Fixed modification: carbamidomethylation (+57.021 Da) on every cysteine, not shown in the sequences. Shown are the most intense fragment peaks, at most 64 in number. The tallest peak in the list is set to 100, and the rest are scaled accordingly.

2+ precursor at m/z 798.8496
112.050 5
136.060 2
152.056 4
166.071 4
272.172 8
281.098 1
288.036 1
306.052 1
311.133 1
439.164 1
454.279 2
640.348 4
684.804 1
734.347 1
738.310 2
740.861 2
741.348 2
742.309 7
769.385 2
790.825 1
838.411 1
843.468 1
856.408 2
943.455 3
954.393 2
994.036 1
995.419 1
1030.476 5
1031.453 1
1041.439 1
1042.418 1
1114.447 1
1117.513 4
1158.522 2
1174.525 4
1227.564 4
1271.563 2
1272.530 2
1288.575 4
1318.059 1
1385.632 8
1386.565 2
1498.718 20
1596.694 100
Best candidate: IPNGSSSSEGEIS(ph)PR
Match confidence: 99%
Theoretical neutral mass: 1595.6828 Da | Precursor mass error: +1.1 ppm | Bond coverage: 8 of 14 | Observed mass: 1595.685 Da
Annotation:
  1596.694 parent
  1385.632 y14-H3PO4
  272.172 y2
  742.309 y14^2
  1030.476 y10-H3PO4
  1288.575 y13-H3PO4
  1174.525 y12-H3PO4
  1227.564 b13-H3PO4
  1117.513 y11-H3PO4
  640.348 y6-H3PO4
  943.455 y9-H3PO4
  454.279 y4-H3PO4
  856.408 y8-H3PO4
  1386.565 y13
  738.310 y6
  1158.522 b12
  769.385 y7-H3PO4
  954.393 y8
  1272.530 y12
  439.164 y3
  1041.439 y9

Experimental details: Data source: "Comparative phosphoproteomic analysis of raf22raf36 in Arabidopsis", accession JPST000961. Sample origin: Arabidopsis thaliana. Proteins were proteolysed with trypsin. Instrument | TripleTOF 5600.